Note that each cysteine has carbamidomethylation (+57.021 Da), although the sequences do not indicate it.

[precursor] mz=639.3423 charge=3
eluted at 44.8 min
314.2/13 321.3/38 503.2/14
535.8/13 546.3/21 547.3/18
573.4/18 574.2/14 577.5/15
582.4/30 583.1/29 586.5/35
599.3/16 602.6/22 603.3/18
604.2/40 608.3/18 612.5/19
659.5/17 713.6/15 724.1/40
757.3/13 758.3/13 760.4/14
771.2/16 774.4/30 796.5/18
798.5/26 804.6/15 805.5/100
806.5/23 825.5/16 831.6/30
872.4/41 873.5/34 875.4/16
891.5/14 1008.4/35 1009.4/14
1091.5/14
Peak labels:
m/z 321.3: y2
m/z 503.2: y9^2
m/z 546.3: y10^2
m/z 573.4: y4
m/z 599.3: b5
m/z 659.5: y12^2
m/z 724.1: y13^2
m/z 774.4: y7
m/z 796.5: y14-H2O^2
m/z 798.5: b15^2
m/z 805.5: y14^2
m/z 825.5: b7
m/z 875.4: y8
m/z 1091.5: y10
Putative peptide: GLK(+8.01)YELISETGGSHDK(+8.01)R(+10.01)
Posterior probability: 0.99
Modifications: a heavy SILAC label on K3, a heavy SILAC label on K16 and a heavy SILAC label on R17
Elemental formula: C63[13C]18H132N16[15N]8O28
Calculated monoisotopic mass: 1915.0010 Da
Precursor mass error: +2.1 ppm
Intensity explained: 41%
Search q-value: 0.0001
Neutral mass: 1915.005 Da
Order not fixed by the main ion series: G1-K3, G11-S13, H14-D15, K16-R17

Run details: Material from Homo sapiens was analysed. Sample details: strain: RPE-1; material: cell lysate; extract: GFP nanotrap immunoprecipitation; silac channels: GFP (light), GFP-SNX3 (medium), GFP-SNX12 (heavy). Enzyme: trypsin. Note that the data were acquired on LTQ Orbitrap Velos with CID fragmentation. Fragment tolerance: 0.5 m/z.